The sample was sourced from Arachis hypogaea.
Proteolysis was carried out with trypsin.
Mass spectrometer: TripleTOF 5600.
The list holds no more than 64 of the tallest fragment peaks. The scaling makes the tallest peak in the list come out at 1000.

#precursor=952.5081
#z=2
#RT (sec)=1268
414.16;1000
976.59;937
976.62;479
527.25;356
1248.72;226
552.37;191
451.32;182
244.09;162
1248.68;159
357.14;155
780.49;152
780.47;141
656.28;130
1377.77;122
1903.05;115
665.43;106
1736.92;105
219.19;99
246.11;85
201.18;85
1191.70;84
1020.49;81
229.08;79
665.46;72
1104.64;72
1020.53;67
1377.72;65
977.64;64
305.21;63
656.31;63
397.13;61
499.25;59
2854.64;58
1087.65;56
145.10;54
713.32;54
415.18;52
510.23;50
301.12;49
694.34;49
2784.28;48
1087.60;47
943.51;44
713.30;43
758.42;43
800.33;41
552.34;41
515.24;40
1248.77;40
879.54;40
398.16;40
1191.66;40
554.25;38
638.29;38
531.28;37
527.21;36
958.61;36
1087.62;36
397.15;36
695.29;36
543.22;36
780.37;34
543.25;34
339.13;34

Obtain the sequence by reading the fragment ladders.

Neutral precursor mass: 1903.002 Da, from m/z 952.5081 at charge 2+.

Beginning at water plus a proton (19.018), read the y ions from the C-terminus:
y1 451.32: +432.30 = K(+304.21)
y2 552.37: +101.05 = T
y3 665.46: +113.09 = L/I
y5 879.54: +214.08 = tentatively D + V, order unknown
y6 976.59: +97.05 = P
y7 1104.64: +128.05 = Q
Last y -> MH+ (whole peptide): 799.37 = an unread stretch

From the N-terminus, the b series, with one proton (1.007) as its origin:
b2 229.08: +228.07 = perhaps N + N
b3 357.14: +128.06 = Q
b4 414.16: +57.02 = G
b5 527.25: +113.09 = L/I
b6 656.28: +129.03 = E
b7 713.30: +57.02 = G
b8 800.33: +87.03 = S

So far the sequence reads <gap 228.07>QGLEGSQP<gap 214.08>LTK[iTRAQ8plex], with masses in place of the unread parts. Any L could be I.

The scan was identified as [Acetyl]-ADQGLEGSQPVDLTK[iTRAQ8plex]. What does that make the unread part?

[Acetyl]-AD weighs 228.075, for the gap of 228.07.
VD weighs 214.095, for the gap of 214.08.
Peptide mass: 1902.984 Da (calculated).

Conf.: 0.99
Interpreted peaks: 414.16 = b4; 976.59 = y6; 527.25 = b5; 1248.72 = y9; 552.37 = y2; 451.32 = y1; 244.09 = int DQ; 357.14 = b3; 780.47 = y4; 656.28 = b6; 1377.77 = y10; 1191.70 = y8; 229.08 = b2; 665.46 = y3; 1104.64 = y7; 305.21 = whole tag; 397.13 = b4-17; 499.25 = a5; 943.51 = precursor-18^2+; 713.30 = b7; 800.33 = b8; 879.54 = y5; 1087.62 = y7-17; 695.29 = b7-18; 339.13 = b3-18